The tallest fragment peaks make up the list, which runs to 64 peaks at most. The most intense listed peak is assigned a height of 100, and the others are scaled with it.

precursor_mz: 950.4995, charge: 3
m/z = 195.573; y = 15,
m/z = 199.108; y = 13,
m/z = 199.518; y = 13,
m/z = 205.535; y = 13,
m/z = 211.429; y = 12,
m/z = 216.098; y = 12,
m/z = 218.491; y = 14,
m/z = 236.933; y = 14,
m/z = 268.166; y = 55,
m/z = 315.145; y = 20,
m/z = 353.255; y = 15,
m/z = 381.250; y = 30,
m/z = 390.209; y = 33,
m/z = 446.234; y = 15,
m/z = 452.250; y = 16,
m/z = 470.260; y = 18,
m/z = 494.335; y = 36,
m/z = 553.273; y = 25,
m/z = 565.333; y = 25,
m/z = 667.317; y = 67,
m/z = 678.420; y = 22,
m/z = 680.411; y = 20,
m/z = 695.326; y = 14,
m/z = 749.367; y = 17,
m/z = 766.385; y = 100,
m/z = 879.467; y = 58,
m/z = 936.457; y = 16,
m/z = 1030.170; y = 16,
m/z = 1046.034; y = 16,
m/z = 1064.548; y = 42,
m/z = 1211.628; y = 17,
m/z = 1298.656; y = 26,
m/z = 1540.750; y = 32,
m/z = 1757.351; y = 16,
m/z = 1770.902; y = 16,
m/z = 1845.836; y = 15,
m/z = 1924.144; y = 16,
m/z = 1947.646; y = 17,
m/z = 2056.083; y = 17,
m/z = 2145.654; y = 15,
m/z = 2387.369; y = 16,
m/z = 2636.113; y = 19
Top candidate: TTPAVLLWQWINQSFNAIVNYTNR - 0.90
Elemental formula: C132H197N35O36
Error: +3.7 ppm
Matched intensity: 66%
Bonds covered: 10 of 23
Neutral mass: 2848.477 Da
Peaks accounted for:
199.108 internal TP
216.098 internal QS
268.166 internal PAV
315.145 internal WQ
381.250 internal PAVL
390.209 y_3
452.250 b_5-18
470.260 b_5
494.335 internal PAVLL
553.273 y_4
565.333 b_6-18
667.317 y_5
678.420 b_7-18
680.411 internal PAVLLW
766.385 y_6
879.467 y_7
1064.548 y_9
1211.628 y_10
1298.656 y_11
1540.750 y_13

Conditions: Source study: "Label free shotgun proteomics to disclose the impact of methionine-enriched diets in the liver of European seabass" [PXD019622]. Taxonomy: Dicentrarchus labrax. Sample conditions: material: liver; time: 85 days of feeding. The sample was digested using trypsin. Run on Q Exactive.